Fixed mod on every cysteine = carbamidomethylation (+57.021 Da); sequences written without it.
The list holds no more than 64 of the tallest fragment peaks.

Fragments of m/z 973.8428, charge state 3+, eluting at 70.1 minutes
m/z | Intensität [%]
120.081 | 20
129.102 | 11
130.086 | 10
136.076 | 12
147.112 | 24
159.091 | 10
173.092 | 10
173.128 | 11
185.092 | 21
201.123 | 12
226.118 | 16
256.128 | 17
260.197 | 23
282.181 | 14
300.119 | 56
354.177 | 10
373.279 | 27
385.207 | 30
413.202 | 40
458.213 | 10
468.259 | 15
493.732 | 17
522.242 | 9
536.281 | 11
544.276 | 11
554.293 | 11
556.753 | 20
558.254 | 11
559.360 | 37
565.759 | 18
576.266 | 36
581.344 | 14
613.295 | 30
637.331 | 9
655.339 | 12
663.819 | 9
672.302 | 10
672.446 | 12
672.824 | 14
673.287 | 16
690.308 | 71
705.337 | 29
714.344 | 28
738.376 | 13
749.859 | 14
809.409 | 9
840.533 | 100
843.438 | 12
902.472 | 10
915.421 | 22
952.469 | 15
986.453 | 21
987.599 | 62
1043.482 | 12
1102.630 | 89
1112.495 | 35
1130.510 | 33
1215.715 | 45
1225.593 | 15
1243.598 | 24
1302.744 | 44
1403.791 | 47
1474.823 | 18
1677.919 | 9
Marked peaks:
120.081  immonium F
129.102  y1-H2O
130.086  y1-NH3
136.076  immonium Y
147.112  y1
159.091  immonium W
173.092  internal-TA
173.128  internal-SI-CO
185.092  b2
201.123  internal-SI
226.118  internal-PQ
260.197  y2
282.181  internal-PAL
300.119  b3
354.177  internal-PQAG
373.279  y3
385.207  a4
413.202  b4
468.259  internal-PALW
554.293  internal-PQAGSI
558.254  b5-H2O
559.360  y4
576.266  b5
581.344  internal-PALWL
672.302  b6-H2O
672.446  y5
673.287  b6-NH3
690.308  b6
840.533  y7
915.421  b8
986.453  b9
987.599  y8
1043.482  b10
1102.630  y9
1112.495  b11-H2O
1130.510  b11
1215.715  y10
1225.593  b12-H2O
1243.598  b12
1302.744  y11
1403.791  y12
1474.823  y13
Proposed sequence: SPDIYNPQAGSITTATSLDFPALWLLK - 0.95
Modified residues: none
Formula: C135H207N31O41
Theoretical neutral mass: 2918.5066 Da
Mass error: -0.0 ppm
Species: Glycine max
Termini: one end was not made by the enzyme
Residues the ladder does not order: S1-P2, P7-Q8, P21-A22

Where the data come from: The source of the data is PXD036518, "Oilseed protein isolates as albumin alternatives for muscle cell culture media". The sample: organism: Glycine max; material: soybean protein isolate; extract: alkaline extraction, acid precipitation, soluble at pH 7.2, ultrafiltration 3 kDa. Proteins were subjected to digestion with trypsin. Fragmentation by HCD; spectra measured on Orbitrap Exploris 480.